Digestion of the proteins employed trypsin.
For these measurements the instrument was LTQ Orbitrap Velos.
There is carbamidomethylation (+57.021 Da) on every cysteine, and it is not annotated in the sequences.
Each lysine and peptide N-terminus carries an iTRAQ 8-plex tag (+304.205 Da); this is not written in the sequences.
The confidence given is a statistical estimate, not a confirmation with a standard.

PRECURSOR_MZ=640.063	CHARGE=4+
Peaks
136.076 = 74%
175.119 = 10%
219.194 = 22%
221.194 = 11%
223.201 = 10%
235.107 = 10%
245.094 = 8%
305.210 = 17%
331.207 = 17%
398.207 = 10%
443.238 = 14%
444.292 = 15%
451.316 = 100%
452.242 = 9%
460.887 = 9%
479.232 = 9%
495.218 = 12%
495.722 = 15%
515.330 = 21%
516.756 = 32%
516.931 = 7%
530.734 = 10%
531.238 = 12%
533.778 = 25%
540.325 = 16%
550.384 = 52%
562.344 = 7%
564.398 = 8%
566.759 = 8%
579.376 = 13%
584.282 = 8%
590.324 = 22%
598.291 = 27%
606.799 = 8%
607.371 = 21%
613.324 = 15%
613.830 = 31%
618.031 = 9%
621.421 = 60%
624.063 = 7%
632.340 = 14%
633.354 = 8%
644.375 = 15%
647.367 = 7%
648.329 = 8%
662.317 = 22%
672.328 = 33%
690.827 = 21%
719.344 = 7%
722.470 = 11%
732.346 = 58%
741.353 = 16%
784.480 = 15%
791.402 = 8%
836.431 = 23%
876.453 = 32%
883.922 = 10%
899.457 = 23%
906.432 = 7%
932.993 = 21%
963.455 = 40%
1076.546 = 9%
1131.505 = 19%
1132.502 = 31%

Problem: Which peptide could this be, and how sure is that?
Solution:
1. ASHGLDM(ox)YQGTIGDM(ox)EALGVR, 0.99

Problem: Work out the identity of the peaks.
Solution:
mz,ion
136.08,immonium Y
175.12,y1
305.21,whole tag
331.21,y3
443.24,b6 2+
444.29,y4
515.33,y5
516.76,b7 2+
598.29,b8 2+
624.06,prec-CH4SO 4+
644.38,y6
662.32,b9 2+
690.83,b10 2+
732.35,b11-H2O 2+
741.35,b11 2+
791.40,y7
883.92,b14 2+
899.46,y9-CH4SO
906.43,y8
963.46,y9
1076.55,y10

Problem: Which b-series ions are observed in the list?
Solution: b6, b7, b8, b9, b10, b11 and b14.

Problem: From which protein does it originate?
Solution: T-complex protein 1 subunit beta (PTTT1_LOCUS20718, A0A8J9S8C5), residues 123 to 143.